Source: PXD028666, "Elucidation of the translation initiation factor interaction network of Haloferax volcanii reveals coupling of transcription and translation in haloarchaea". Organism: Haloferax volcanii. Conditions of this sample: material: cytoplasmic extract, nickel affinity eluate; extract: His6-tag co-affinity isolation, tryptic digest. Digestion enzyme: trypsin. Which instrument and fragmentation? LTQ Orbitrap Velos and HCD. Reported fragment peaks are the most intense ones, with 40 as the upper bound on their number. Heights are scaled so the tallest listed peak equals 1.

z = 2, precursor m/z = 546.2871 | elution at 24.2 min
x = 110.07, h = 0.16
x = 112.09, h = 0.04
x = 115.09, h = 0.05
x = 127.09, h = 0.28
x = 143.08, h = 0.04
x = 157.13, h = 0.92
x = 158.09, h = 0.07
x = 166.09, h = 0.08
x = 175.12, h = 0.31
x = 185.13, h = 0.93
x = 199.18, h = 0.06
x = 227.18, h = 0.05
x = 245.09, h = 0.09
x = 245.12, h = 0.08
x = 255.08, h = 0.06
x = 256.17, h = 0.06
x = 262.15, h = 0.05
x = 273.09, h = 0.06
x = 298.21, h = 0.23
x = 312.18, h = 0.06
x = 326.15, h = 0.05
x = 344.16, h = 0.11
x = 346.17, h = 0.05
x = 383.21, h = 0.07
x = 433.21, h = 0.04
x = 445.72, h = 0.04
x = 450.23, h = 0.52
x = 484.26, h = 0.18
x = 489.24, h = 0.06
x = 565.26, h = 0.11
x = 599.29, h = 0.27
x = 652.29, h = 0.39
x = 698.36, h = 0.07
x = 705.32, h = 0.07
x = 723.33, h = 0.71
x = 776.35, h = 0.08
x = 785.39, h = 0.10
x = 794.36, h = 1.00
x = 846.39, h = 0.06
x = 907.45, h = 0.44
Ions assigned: 112.09 [imm(R-NH3)], 115.09 [int. AA-CO], 143.08 [int. AA], 157.13 [a2], 158.09 [y1-NH3], 175.12 [y1], 185.13 [b2], 199.18 [int. LL-CO], 227.18 [int. LL], 245.12 [y2-NH3], 256.17 [int. LAA], 262.15 [y2], 298.21 [b3], 346.17 [y3-NH3], 433.21 [y4-NH3], 445.72 [y9-NH3 2+], 450.23 [y4], 565.26 [y5], 652.29 [y6], 705.32 [y7-H2O], 723.33 [y7], 776.35 [y8-H2O], 794.36 [y8], 907.45 [y9]
Rank 1: ALLAASDSTSR [0.99]
Modified residues: none; Molecular formula: C44H78N14O18; Share of listed intensity explained: 78%; Bond coverage: 8 of 10; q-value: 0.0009; Specificity: one end was not made by the enzyme; Residues the ladder does not order: A1-L2, S8-T9